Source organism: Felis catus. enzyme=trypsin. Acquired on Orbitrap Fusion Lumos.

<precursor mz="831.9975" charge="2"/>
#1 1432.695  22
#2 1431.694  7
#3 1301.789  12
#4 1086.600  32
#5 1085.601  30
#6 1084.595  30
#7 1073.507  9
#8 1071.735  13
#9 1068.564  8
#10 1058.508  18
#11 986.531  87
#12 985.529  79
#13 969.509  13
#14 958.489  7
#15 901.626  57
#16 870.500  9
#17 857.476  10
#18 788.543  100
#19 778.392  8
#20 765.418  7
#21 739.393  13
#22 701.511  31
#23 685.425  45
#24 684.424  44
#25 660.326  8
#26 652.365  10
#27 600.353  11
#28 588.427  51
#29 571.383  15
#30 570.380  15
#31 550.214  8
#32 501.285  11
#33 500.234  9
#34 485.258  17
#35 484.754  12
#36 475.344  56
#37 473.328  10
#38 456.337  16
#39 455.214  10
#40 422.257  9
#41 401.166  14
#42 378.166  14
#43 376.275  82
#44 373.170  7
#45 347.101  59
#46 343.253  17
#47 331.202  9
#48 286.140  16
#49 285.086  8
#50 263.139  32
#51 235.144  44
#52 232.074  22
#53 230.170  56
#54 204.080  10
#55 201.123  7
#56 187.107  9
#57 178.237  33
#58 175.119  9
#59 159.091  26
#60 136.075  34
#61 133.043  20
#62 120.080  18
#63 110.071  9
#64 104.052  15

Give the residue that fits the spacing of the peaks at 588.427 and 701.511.
Gap of 113.084 observed, consistent with residue mass 113.084 for leucine or isoleucine (L/I).

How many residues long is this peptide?
13 residues.

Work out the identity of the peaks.
- Imm-Y, 136.075
- tag ion, 230.170
- a2, 235.144
- b2, 263.139
- int. DGL, 286.140
- y1, 376.275
- int. YVD, 378.166
- int. DDGL, 401.166
- y2, 475.344
- y3, 588.427
- y4, 701.511
- y5, 788.543
- y6, 901.626
- y8, 1071.735
- y10, 1301.789

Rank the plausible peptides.
1. VYVDDGLISLLVK[+229.1629] (confidence 0.99)

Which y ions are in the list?
y1, y2, y3, y4, y5, y6, y8 and y10.

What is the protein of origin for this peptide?
Pyruvate kinase PKM (PKM, P11979), residues 174 to 186.

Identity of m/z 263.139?
The signal at m/z 263.139 corresponds to b2, namely the first 2 residues (VY), charge 1+.